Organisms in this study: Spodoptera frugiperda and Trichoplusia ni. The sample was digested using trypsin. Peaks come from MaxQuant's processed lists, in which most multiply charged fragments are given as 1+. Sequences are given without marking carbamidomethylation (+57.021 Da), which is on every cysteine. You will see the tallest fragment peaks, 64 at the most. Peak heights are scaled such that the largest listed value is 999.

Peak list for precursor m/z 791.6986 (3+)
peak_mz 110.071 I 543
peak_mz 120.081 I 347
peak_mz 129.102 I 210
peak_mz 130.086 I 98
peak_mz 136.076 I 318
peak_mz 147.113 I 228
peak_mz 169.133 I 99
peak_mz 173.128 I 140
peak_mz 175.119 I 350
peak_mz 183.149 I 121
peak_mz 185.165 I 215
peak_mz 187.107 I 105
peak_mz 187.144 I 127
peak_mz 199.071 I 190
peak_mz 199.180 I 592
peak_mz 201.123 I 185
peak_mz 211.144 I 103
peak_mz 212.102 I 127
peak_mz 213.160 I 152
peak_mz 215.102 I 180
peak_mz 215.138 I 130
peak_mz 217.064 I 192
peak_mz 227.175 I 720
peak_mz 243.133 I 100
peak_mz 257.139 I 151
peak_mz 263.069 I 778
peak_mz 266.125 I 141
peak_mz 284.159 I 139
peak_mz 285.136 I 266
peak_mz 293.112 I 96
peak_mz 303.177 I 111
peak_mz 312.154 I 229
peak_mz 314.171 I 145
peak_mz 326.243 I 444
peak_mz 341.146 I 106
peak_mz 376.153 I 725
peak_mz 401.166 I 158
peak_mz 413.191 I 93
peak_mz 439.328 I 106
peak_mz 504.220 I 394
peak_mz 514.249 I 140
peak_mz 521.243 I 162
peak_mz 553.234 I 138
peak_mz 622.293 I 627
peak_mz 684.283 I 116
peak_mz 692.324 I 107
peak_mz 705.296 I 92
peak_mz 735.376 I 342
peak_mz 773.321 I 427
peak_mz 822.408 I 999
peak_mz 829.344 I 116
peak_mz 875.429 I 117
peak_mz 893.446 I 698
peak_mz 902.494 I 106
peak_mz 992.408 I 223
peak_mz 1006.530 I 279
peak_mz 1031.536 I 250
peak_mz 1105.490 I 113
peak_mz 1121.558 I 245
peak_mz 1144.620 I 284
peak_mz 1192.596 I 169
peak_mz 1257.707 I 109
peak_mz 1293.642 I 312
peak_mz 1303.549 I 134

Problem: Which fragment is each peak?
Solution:
- y1 +R, 175.119
- y2 +Q, 303.177
- y3 +W[+31.9898], 521.243
- y4 +T, 622.293
- y5 +L, 735.376
- y6 +S, 822.408
- y7 +A, 893.446
- y8 +L, 1006.530
- y9 +D, 1121.558
- y10 +A, 1192.596
- y11 +T, 1293.642
- b2 +M[+15.9949]D, 263.069
- b3 +L, 376.153
- b11^2+, 684.283
- y3-NH3, 504.220
- y7-H2O, 875.429
- b2-CH4SO, 199.071
- b3-CH4SO, 312.154
- b11-CH4SO, 1303.549
- int SL-CO, 173.128
- int LT-CO, 187.144
- int SL, 201.123
- int LT, 215.138
- int FH-CO, 257.139
- int HQ, 266.125
- int FH, 285.136
- int YE, 293.112
- int FHQ, 413.191
- immonium H, 110.071
- immonium F, 120.081
- immonium Y, 136.076

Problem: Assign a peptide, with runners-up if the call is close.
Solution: M[+15.9949]DLYEFHQTADLASLTW[+31.9898]QR, probability 0.90

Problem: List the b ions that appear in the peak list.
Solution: b2, b3 and b11.

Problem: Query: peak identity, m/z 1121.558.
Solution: It is y9 at m/z 1121.558: the last 9 residues (DLASLTWQR), charge 1+.